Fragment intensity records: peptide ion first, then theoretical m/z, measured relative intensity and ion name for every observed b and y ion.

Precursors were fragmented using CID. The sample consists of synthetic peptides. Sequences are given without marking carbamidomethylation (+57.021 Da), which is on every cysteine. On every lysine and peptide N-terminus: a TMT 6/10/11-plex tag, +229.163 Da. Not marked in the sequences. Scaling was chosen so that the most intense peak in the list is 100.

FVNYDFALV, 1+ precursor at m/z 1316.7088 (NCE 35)
377.239	2	b1
476.307	6	b2
590.350	11	b3
753.413	13	b4
868.440	88	b5
1015.509	48	b6
1086.546	100	b7
1199.630	93	b8

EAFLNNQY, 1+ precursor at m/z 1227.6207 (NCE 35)
359.213	7	b1
430.250	20	b2
577.318	46	b3
651.310	1	y5
690.402	47	b4
798.378	2	y6
804.445	46	b5
869.415	3	y7
918.488	45	b6
1046.547	100	b7

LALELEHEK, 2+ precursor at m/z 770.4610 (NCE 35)
343.254	27	b1
376.276	57	y1
386.214	5	y4(2+)
414.291	45	b2
505.318	45	y2
518.305	3	b7(2+)
527.375	37	b3
563.819	3	y7(2+)
582.827	2	b8(2+)
599.337	8	y8(2+)
642.377	92	y3
656.418	100	b4
884.504	58	y5
898.545	97	b6
1013.547	42	y6
1035.604	33	b7
1126.631	39	y7
1164.646	38	b8
1197.668	58	y8

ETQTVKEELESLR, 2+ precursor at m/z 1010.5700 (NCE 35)
359.213	17	b1
375.235	23	y3
460.260	9	b2
504.278	5	y4
573.350	5	b6(2+)
588.319	17	b3
617.362	49	y5
637.871	15	b7(2+)
666.390	6	y9(2+)
689.367	22	b4
702.393	24	b8(2+)
716.914	8	y10(2+)
746.404	40	y6
758.935	22	b9(2+)
780.943	4	y11(2+)
788.435	18	b5
823.456	43	b10(2+)
831.467	100	y12(2+)
866.972	35	b11(2+)
875.447	24	y7
923.514	37	b12(2+)
1145.693	23	b6
1232.705	30	y8
1274.736	31	b7
1331.773	16	y9
1403.778	34	b8
1432.821	22	y10
1516.862	11	b9
1560.879	7	y11
1645.905	28	b10
1661.927	19	y12
1732.937	5	b11
1846.021	13	b12

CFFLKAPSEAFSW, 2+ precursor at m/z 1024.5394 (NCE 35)
390.201	8	b1
510.235	2	y4
537.269	6	b2
613.362	32	b6(2+)
661.888	2	b7(2+)
684.338	15	b3
705.404	20	b8(2+)
726.309	3	y6
756.408	14	y11(2+)
769.926	76	b9(2+)
797.422	17	b4
805.444	100	b10(2+)
823.362	18	y7
829.943	5	y12(2+)
878.978	71	b11(2+)
894.399	23	y8
922.495	88	b12(2+)
1154.680	36	b5
1225.717	36	b6
1251.657	15	y9
1364.741	8	y10
1511.810	5	y11
1538.844	3	b9
1658.878	5	y12

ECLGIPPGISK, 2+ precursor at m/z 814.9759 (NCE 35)
359.213	3	b1
376.276	6	y1
414.263	2	y6(2+)
463.308	7	y2
519.243	6	b2
576.392	2	y3
632.328	8	b3
633.413	14	y4
689.349	43	b4
730.466	14	y5
802.433	73	b5
827.519	100	y6
899.486	2	b6
940.603	3	y7
997.624	7	y8
1110.708	2	y9
1166.644	2	b9
1253.676	2	b10
1270.739	2	y10

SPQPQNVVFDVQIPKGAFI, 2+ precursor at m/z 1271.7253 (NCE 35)
542.314	12	b3
764.487	3	y5
767.425	3	b5
861.540	100	y6
881.468	9	b6
952.546	5	y15(2+)
974.624	13	y7
980.536	14	b7
1001.072	3	y16(2+)
1068.615	13	b15(2+)
1079.605	15	b8
1097.125	5	b16(2+)
1102.682	10	y8
1113.628	7	y18(2+)
1132.644	18	b17(2+)
1201.751	26	y9
1206.178	18	b18(2+)
1226.673	7	b9
1316.778	7	y10
1341.700	29	b10
1440.768	9	b11
1463.846	11	y11
1562.914	9	y12
1568.827	17	b12
1661.983	2	y13
1681.911	29	b13
1776.026	1	y14

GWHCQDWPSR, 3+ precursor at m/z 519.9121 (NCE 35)
175.119	6	y1
262.151	2	y2
273.145	1	y4(2+)
287.192	2	b1
305.669	14	b3(2+)
359.204	35	y3
385.684	26	b4(2+)
394.688	9	y6(2+)
449.713	17	b5(2+)
473.271	17	b2
474.703	20	y7(2+)
507.227	100	b6(2+)
543.233	9	y8(2+)
545.283	64	y4
600.266	15	b7(2+)
610.330	54	b3
636.272	1	y9(2+)
648.793	2	b8(2+)
660.310	30	y5
692.309	10	b9(2+)
770.361	6	b4
788.369	21	y6
948.399	12	y7
1013.446	2	b6

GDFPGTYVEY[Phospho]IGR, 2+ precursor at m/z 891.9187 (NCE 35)
287.192	4	b1
345.224	5	y3
402.219	100	b2
490.218	6	y7(2+)
549.287	37	b3
569.252	2	y9(2+)
588.254	16	y4
617.779	5	y10(2+)
646.340	6	b4
691.313	2	y11(2+)
703.361	7	b5
717.297	10	y5
748.826	5	y12(2+)
804.409	16	b6
816.365	17	y6
967.472	16	b7
979.428	10	y7
1066.541	15	b8
1080.476	7	y8
1137.498	30	y9
1195.583	14	b9
1234.550	45	y10
1381.619	29	y11
1438.613	5	b10
1496.646	1	y12
1551.697	4	b11
1608.719	7	b12

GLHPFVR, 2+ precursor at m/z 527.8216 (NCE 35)
175.119	28	y1
259.658	4	y4(2+)
274.187	6	y2
287.192	24	b1
317.697	11	b4(2+)
328.187	3	y5(2+)
384.729	2	y6(2+)
391.232	42	b5(2+)
400.276	55	b2
421.256	4	y3
440.766	38	b6(2+)
518.309	91	y4
537.335	100	b3
634.387	5	b4
655.367	36	y5
768.452	9	y6
781.456	26	b5
880.524	48	b6